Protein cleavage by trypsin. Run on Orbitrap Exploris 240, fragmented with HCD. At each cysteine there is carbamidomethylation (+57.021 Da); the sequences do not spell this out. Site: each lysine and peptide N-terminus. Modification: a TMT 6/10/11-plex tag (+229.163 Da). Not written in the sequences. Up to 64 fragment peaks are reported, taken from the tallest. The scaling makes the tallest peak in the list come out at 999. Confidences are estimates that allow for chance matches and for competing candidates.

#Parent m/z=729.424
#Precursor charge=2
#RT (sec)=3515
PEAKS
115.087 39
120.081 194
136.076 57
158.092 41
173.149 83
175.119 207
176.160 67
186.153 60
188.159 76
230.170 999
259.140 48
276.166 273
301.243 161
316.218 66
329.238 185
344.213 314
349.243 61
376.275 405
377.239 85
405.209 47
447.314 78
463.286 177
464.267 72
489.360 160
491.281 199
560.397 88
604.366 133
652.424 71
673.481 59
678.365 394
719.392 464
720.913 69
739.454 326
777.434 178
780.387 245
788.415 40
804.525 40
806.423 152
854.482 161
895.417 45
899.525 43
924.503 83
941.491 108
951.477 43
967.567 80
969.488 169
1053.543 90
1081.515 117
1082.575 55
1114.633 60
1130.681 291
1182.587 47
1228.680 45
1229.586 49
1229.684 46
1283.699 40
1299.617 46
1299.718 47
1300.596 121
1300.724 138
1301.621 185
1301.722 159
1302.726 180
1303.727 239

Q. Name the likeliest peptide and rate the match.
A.
* NFLDSYIK	99%

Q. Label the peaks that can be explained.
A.
intact tag: 230.170
b4: 719.392
y1: 376.275
y4: 739.454
b1: 344.213
b2: 491.281
immonium F: 120.081
a2: 463.286
b6: 969.488
y5: 854.482
y2: 489.360
b5: 806.423
b3: 604.366
a6: 941.491
y6: 967.567
y3: 652.424
parent-NH3(2+): 720.913
a1: 316.218
y7: 1114.633
immonium Y: 136.076
b7: 1082.575
b6-H2O: 951.477
b5-H2O: 788.415
Probable second peptide in the scan: FSVDVFEETR [z=2] - y1 175.119, y2 276.166, y3 405.209, b4 678.365, b5 777.434, y6 780.387, y7 895.417, b6 924.503, b7 1053.543, y9 1081.515, b8 1182.587